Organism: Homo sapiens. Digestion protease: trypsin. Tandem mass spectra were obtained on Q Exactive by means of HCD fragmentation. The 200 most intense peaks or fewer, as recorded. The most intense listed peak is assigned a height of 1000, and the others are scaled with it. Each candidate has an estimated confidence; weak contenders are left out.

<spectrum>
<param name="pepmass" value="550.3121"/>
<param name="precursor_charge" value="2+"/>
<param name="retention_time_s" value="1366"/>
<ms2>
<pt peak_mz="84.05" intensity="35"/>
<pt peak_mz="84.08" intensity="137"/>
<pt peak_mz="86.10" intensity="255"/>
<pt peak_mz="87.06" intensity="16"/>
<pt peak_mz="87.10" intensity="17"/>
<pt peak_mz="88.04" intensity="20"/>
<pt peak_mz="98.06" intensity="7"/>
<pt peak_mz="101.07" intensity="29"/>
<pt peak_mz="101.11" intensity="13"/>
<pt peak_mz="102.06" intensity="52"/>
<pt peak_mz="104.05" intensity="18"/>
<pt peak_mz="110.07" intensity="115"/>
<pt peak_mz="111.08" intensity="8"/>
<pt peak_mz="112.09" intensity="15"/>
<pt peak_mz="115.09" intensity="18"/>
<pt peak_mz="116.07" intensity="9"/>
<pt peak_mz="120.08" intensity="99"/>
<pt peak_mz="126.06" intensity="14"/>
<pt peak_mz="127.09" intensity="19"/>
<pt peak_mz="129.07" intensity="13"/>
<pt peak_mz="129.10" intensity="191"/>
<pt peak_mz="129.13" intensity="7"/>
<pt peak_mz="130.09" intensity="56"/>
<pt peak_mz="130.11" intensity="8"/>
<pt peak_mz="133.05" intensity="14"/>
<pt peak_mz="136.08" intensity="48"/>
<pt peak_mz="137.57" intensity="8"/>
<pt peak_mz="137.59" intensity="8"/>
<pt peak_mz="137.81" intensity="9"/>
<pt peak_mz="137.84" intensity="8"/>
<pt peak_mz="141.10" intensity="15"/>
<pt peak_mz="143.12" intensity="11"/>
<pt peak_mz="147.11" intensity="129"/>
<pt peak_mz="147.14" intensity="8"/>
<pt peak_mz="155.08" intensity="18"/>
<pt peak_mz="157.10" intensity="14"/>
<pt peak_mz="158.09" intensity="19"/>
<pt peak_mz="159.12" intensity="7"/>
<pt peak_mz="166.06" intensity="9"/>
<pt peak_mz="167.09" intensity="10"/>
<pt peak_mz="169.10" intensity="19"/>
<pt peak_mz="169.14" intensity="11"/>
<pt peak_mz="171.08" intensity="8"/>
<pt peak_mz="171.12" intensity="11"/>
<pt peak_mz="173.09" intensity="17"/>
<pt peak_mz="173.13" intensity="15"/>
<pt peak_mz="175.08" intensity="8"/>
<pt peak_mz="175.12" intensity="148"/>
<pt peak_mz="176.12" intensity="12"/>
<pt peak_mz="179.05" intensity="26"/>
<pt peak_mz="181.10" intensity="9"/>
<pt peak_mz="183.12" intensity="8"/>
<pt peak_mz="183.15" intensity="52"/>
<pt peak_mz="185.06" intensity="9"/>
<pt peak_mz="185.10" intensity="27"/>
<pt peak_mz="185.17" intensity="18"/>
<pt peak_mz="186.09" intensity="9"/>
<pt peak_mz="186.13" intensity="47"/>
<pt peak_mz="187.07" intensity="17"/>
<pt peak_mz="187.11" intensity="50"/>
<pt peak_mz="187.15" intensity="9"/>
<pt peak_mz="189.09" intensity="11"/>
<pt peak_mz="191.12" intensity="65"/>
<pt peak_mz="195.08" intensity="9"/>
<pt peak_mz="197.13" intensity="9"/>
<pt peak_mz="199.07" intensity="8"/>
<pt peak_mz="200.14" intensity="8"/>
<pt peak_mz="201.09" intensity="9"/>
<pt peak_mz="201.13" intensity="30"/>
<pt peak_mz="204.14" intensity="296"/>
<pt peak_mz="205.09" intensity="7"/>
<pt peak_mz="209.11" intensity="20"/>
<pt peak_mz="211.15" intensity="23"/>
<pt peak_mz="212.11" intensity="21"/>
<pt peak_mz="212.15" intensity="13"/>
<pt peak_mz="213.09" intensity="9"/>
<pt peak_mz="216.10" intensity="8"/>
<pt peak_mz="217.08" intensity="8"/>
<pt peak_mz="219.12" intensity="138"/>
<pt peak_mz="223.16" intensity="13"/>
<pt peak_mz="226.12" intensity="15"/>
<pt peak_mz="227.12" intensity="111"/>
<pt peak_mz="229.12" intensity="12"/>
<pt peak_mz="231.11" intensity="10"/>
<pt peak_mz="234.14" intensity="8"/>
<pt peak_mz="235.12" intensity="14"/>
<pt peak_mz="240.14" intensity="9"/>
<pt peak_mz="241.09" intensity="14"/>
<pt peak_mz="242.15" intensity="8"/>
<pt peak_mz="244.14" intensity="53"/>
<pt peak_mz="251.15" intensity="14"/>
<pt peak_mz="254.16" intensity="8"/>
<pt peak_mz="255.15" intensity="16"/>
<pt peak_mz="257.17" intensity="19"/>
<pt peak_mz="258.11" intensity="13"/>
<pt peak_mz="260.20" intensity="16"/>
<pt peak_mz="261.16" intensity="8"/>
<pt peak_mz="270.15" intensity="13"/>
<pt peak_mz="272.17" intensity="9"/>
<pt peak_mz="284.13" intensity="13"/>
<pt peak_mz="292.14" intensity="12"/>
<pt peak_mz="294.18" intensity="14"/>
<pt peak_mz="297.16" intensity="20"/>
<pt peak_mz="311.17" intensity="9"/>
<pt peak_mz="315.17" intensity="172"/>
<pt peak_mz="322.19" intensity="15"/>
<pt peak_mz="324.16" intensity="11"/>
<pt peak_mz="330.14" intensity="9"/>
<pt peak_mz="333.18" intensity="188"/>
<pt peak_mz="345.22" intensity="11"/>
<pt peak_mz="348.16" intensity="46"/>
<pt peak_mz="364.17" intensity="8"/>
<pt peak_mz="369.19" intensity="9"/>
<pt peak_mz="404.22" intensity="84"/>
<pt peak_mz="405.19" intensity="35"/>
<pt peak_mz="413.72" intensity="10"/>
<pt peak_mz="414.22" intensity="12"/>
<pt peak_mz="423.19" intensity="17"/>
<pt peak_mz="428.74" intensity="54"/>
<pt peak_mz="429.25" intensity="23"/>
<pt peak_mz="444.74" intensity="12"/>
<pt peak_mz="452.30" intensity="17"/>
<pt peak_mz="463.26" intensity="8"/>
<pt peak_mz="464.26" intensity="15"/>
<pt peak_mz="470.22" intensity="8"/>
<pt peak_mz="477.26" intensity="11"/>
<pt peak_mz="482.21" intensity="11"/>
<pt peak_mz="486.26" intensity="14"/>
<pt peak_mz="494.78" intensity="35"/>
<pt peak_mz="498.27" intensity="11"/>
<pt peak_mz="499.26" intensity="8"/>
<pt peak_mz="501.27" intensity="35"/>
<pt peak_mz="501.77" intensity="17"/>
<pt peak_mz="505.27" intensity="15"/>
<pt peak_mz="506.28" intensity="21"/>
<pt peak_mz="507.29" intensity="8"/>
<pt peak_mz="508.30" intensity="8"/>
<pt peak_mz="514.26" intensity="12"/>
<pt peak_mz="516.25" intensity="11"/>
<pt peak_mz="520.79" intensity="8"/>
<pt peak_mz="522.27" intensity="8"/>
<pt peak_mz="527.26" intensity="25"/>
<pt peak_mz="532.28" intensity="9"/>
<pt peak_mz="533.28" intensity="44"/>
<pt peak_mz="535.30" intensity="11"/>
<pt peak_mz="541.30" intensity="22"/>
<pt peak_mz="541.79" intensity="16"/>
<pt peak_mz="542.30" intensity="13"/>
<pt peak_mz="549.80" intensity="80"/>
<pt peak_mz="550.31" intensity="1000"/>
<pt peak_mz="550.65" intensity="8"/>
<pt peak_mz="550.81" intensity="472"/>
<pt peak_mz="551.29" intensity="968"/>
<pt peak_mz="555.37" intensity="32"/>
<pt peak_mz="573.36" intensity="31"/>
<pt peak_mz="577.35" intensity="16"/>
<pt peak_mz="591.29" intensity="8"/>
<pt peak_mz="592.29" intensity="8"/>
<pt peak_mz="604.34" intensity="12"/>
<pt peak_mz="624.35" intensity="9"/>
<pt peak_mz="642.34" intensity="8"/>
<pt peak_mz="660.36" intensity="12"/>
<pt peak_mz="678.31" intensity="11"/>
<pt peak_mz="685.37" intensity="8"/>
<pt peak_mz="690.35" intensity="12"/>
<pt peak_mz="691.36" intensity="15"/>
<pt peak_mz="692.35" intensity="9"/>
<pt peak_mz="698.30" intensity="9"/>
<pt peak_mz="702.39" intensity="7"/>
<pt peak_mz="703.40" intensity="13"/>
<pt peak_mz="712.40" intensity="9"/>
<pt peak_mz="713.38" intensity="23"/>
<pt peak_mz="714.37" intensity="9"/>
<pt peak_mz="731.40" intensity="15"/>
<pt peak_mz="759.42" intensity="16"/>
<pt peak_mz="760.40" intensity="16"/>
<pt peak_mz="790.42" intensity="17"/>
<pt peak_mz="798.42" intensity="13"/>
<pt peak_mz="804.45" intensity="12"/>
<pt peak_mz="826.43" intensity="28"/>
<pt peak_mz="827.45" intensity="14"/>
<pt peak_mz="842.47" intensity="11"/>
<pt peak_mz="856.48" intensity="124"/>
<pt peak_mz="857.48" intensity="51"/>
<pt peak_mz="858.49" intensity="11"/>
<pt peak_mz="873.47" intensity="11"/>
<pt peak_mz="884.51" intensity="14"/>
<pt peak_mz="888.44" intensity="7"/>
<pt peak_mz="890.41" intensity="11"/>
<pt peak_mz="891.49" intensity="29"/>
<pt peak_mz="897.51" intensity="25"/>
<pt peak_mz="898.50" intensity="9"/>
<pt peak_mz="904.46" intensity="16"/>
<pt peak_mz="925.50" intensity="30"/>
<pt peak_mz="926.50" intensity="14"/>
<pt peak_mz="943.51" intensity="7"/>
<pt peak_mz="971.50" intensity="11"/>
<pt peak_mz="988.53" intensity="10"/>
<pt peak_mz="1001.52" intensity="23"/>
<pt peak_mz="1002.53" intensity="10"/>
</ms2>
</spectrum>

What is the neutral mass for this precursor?
Multiplying (m/z − 1.00728) by 2 gives a neutral mass of 1098.610 Da.

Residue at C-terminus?
Arginine, written R.

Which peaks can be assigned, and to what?
y1 at 175.12, y4 at 573.36, y6 at 759.42, y7 at 856.48, y7 2+ at 428.74, b5 at 527.26, b7 at 826.43, b7 2+ at 413.72, b8 at 925.50, b8 2+ at 463.26, y1-NH3 at 158.09, y2-NH3 at 257.17, y5-NH3 at 685.37, y8-NH3 2+ at 498.27, b2-NH3 at 227.12, a8 at 897.51, prec-H2O 2+ at 541.30, prec 2+ at 550.31, PGE internal at 284.13, E-H2O immonium at 84.05, L/I immonium at 86.10, E immonium at 102.06, R-NH3 immonium at 112.09, L/I immonium M+1 at 87.10, y1 M+1 at 176.12, y7 2+ M+1 at 429.25, prec 2+ M+1 at 550.81, y7 M+1 at 857.48, y7 M+2 at 858.49, b8 M+1 at 926.50

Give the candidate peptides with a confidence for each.
1) SRPGEWLVR - firm

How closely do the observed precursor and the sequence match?
By calculation the m/z is 550.3040, which means an error of +14.7 ppm.